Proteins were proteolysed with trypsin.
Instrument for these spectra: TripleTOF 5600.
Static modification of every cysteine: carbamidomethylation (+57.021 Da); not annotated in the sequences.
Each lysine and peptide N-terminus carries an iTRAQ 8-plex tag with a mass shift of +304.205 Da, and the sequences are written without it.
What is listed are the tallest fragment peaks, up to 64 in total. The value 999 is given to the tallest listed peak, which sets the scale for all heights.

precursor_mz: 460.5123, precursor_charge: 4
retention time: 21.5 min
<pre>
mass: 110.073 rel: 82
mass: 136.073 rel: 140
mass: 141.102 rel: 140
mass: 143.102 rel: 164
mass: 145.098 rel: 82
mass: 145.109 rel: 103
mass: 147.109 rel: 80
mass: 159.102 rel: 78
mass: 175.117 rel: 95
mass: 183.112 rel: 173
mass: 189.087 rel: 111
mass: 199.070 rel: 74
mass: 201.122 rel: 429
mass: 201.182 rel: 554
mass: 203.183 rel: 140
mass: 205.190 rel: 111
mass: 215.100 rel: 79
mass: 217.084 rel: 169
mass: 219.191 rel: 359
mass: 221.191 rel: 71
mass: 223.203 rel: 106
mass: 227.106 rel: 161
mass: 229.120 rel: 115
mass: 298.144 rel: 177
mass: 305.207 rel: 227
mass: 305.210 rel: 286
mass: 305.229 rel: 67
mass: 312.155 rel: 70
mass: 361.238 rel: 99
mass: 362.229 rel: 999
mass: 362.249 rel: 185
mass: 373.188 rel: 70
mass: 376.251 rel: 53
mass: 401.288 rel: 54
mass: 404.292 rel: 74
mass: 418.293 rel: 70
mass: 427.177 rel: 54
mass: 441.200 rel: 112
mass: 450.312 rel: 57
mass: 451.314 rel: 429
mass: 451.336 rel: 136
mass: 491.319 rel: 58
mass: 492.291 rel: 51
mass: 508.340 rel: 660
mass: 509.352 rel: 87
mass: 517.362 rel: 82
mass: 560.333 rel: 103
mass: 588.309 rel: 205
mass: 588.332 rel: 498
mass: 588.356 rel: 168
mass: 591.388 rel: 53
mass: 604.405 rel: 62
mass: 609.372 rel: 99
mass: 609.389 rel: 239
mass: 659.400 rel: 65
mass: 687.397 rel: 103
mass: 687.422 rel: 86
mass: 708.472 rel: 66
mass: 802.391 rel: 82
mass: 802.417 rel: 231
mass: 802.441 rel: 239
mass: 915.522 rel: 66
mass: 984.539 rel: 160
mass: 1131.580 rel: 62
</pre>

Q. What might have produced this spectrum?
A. {"GPEVDLSEVTGK": "99%"}

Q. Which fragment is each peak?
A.
b1: 362.229
int(PEVD): 441.200
y1: 451.314
y2-NH3: 491.319
y2: 508.340
a3: 560.333
b3: 588.332
y3-H2O: 591.388
y3: 609.389
a4: 659.400
b4: 687.397
b5: 802.417
b6: 915.522
b7-H2O: 984.539
b8: 1131.580